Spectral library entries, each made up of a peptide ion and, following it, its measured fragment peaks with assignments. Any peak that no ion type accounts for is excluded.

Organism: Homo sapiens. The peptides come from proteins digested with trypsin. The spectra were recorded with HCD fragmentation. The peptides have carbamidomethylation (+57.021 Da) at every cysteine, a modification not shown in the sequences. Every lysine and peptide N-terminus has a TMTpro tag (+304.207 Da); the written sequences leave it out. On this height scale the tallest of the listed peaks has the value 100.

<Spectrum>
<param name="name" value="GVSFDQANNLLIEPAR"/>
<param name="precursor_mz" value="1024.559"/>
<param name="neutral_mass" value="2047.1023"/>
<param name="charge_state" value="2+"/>
<x>175.12 305.22 326.18 343.21 362.24 433.31 461.31 472.25 548.34 585.34 698.42 810.43 938.49 1039.59 1110.62 1238.69 1353.71 1687.88</x>
<y>47 17 30 100 42 25 35 21 22 12 14 39 16 11 14 60 11 12</y>
<label>"y1+" "whole tag" "y3-NH3+" "y3+" "b1+" "a2+" "b2+" "y4+" "b3+" "y5+" "y6+" "b5+" "b6+" "y9+" "y10+" "y11+" "y12+" "b13-H2O+"</label>
</Spectrum>
Est. probability: 0.99

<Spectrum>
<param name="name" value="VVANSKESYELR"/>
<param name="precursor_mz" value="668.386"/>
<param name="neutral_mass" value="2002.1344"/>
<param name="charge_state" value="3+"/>
<x>136.08 158.09 175.12 288.20 305.22 376.29 404.28 503.35 574.39 688.43 712.43 750.90 796.38 800.44 858.48 915.00 1429.76 1500.79 1599.86</x>
<y>17 14 81 100 29 26 65 34 22 14 15 13 12 22 25 15 13 20 21</y>
<label>"Imm-Y" "y1-NH3+" "y1+" "y2+" "whole tag" "a1+" "b1+" "b2+" "b3+" "b4+" "b8++" "y10++" "y6+" "y11++" "b10++" "b11++" "y9+" "y10+" "y11+"</label>
</Spectrum>
Est. probability: 0.99

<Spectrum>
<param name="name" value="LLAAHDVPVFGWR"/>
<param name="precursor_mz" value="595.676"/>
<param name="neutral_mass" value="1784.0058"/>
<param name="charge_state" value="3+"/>
<x>110.07 120.08 159.09 169.13 175.12 181.11 197.13 209.10 244.11 253.09 324.13 344.17 344.20 390.31 395.17 401.19 405.76 418.22 418.30 463.28 531.38 548.26 565.29 602.42 645.46 664.35 673.46 744.38 761.41 860.48 925.54 975.50 1112.56</x>
<y>100 7 7 11 13 4 10 5 4 21 8 5 4 4 4 4 14 4 20 54 26 7 10 52 4 7 61 7 82 29 3 23 5</y>
<label>"Imm-H" "Imm-F" "Imm-W" "internal VP-CO" "y1+" "internal AH-CO" "internal VP" "internal AH" "internal GW" "internal HD" "internal AHD" "y2-NH3+" "internal PVF" "a1+" "internal AAHD" "y3-NH3+" "b5++" "y3+" "b1+" "b6++" "b2+" "y4-NH3+" "y4+" "b3+" "a4+" "y5+" "b4+" "y6-NH3+" "y6+" "y7+" "b6+" "y8+" "y9+"</label>
</Spectrum>
Est. probability: 0.99